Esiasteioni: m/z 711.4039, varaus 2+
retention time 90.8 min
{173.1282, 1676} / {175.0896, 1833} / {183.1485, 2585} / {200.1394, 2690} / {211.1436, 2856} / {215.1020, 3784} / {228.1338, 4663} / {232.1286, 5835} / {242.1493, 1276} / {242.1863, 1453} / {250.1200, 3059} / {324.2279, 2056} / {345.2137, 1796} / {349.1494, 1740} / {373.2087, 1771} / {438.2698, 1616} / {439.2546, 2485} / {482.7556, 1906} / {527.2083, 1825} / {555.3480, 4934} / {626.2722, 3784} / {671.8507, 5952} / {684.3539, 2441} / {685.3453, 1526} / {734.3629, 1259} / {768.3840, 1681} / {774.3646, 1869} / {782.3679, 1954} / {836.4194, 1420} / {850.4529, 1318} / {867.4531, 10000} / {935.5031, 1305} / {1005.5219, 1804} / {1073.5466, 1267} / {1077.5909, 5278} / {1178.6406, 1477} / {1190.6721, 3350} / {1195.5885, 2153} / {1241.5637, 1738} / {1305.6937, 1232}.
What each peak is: 215.1020: y2-17 | 228.1338: int GAV | 232.1286: y2 | 242.1863: b2 | 324.2279: int PIL | 345.2137: y3 | 438.2698: int PILN | 482.7556: b10^2 | 527.2083: int PDEGGA | 555.3480: y5 | 768.3840: b8 | 867.4531: b9 | 1077.5909: b11 | 1190.6721: b12
Rank 1: LKPDEGGAVPILNV
Conf.: 0.90
PTMs: none
Chemical formula: C64H108N16O20
Bonds covered: 6 of 13
Protein: ATP-binding cassette sub-family E member 1 (H671_3g9711, A0A061I9K1)
Residues: 451-464
Species: Cricetulus griseus
Observed mass: 1420.793 Da
Specificity: one end was not made by the enzyme
Order not fixed by the main ion series: L1-K2, P3-A8, N13-V14

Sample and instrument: The sample material stems from Cricetulus griseus. Recorded for this sample: strain: CHO-K1 (monoclonal antibody producing); material: cells; medium: SFM-II; treatment: 37 °C (no shift). The peptides come from proteins digested with trypsin. Precursors were fragmented using HCD; instrument: Orbitrap Eclipse.